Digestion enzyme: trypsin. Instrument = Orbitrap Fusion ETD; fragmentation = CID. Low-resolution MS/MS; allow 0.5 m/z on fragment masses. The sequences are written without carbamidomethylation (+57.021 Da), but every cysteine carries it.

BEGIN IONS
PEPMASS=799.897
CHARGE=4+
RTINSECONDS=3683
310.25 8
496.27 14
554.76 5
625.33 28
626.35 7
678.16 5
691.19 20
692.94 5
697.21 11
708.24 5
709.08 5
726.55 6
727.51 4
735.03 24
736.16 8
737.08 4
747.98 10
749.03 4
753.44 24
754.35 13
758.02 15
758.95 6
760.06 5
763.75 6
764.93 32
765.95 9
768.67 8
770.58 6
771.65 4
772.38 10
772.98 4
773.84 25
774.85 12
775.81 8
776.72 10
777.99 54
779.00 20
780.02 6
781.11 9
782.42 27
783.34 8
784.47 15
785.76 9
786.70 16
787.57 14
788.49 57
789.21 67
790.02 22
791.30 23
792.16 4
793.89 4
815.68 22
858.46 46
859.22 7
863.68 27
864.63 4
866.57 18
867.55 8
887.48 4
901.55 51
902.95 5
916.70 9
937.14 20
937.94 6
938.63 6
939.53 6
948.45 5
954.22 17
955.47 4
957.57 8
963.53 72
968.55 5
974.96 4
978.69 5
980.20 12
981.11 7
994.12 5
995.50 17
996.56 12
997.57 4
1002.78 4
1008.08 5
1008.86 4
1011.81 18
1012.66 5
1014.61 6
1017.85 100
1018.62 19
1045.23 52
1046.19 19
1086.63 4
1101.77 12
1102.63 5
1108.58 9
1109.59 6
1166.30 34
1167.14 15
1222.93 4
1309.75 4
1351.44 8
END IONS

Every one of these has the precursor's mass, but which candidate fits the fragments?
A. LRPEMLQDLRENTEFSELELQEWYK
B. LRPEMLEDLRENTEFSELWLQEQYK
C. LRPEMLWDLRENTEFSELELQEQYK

(A)
Looking at matched b and y ions, we get 28 for A, 19 for B and 10 for C.

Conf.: very high
Matched peaks: y_2 (310.25) | y_4 (625.33) | y_5 (753.44) | y_6 (866.57) | y_7 (995.50) | y_8 (1108.58) | b_14²⁺ (863.68) | b_15²⁺ (937.14) | b_17²⁺ (1045.23) | b_17³⁺ (697.21) | b_18²⁺ (1101.77) | b_18³⁺ (735.03) | b_19²⁺ (1166.30) | b_19³⁺ (777.99) | b_20²⁺ (1222.93) | b_20³⁺ (815.68) | b_21³⁺ (858.46) | b_23³⁺ (963.53) | b_24³⁺ (1017.85) | y_3 or b_4 (496.27) | y_21³⁺ or b_22³⁺ (901.55) | y_4 13C (626.35) | y_5 13C (754.35) | y_6 13C (867.55) | y_7 13C (996.56) | y_8 13C (1109.59)